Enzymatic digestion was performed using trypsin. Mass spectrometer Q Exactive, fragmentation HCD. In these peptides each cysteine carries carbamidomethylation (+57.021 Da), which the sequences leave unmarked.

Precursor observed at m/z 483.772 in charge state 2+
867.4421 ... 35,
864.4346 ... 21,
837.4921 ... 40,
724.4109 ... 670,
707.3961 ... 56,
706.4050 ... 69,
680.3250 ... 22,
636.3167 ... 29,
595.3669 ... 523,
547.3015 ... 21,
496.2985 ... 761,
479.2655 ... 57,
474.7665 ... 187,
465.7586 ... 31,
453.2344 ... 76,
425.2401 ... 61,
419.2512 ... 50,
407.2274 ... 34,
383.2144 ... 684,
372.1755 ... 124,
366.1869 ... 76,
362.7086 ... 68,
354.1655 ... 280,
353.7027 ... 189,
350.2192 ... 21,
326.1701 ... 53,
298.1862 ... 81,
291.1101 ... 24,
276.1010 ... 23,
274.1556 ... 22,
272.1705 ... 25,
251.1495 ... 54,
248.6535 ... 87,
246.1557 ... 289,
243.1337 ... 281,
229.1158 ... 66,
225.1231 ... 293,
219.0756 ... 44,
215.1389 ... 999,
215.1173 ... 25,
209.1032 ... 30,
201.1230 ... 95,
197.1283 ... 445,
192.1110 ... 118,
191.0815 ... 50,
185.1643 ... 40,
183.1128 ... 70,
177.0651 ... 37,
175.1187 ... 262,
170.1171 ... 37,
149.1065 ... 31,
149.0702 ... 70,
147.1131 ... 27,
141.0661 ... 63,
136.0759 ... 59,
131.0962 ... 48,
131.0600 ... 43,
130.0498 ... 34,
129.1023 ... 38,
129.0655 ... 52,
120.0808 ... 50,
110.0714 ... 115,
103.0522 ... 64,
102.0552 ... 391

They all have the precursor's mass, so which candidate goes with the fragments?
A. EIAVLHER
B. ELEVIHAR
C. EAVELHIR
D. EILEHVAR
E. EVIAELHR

ELEVIHAR, labeled B.

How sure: confident
Peaks accounted for: a1 (102.06), Imm-H (110.07), y1 (175.12), EV-28 internal (201.12), HA internal (209.10), a2 (215.14), b2-18 (225.12), EV internal (229.12), b2 (243.13), y2 (246.16), y4^2+ (248.65), IH internal (251.15), y5^2+ (298.19), VIH internal (350.22), y6-18^2+ (353.70), b3-18 (354.17), y6^2+ (362.71), y3-17 (366.19), b3 (372.18), y3 (383.21), y7^2+ (419.25), b4-18 (453.23), p-18^2+ (474.77), y4 (496.30), y5 (595.37), y6-18 (706.41), y6 (724.41), y7 (837.49)